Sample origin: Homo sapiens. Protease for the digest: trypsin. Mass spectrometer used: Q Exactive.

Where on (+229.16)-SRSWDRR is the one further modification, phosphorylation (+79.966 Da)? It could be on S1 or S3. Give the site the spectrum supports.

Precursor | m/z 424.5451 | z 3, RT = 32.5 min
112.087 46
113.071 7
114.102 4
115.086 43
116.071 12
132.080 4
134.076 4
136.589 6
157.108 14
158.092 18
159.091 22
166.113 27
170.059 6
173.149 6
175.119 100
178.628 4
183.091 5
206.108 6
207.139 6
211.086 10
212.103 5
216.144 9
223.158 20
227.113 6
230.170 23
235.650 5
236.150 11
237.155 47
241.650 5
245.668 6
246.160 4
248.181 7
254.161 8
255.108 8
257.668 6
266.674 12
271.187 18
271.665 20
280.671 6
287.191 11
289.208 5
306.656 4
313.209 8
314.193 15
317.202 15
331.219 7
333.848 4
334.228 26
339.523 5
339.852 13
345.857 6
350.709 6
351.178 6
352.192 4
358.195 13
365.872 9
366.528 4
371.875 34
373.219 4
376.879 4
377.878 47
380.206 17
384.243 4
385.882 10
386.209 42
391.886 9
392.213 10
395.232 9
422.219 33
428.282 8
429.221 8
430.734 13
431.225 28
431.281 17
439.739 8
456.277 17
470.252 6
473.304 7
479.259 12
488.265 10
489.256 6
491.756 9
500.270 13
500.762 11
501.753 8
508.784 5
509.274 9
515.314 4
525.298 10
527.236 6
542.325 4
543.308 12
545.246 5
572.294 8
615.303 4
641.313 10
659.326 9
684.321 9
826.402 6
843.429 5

Site: S3. Peptide: (+229.16)-SRS(+79.97)WDRR. Judged by b(2)²⁺ at 237.155, b(1) at 317.202 and b(2) at 473.304, the fit is to S3 and not to S1.

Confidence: strong, 95%
Fragment annotation: y(1) 175.119, b(2)²⁺ 237.155, R-NH3 immonium 112.087, b(5)-H3PO4²⁺ 422.219, y(2)²⁺ 166.113, whole tag 230.170, W immonium 159.091, b(3)-H3PO4²⁺ 271.665, y(1)-NH3 158.092, b(2)-NH3 456.277, y(2)-NH3 314.193, b(1) 317.202, y(1)-H2O 157.108, b(6)-H3PO4²⁺ 500.270, precursor-H3PO4³⁺ 391.886, y(3)-NH3 429.221, y(2)-H2O 313.209, b(2) 473.304, y(2) 331.219, y(5)-H3PO4²⁺ 351.178, b(5)-H3PO4 843.429, a(1) 289.208, b(3)-H3PO4 542.325, y(4)-NH3 615.303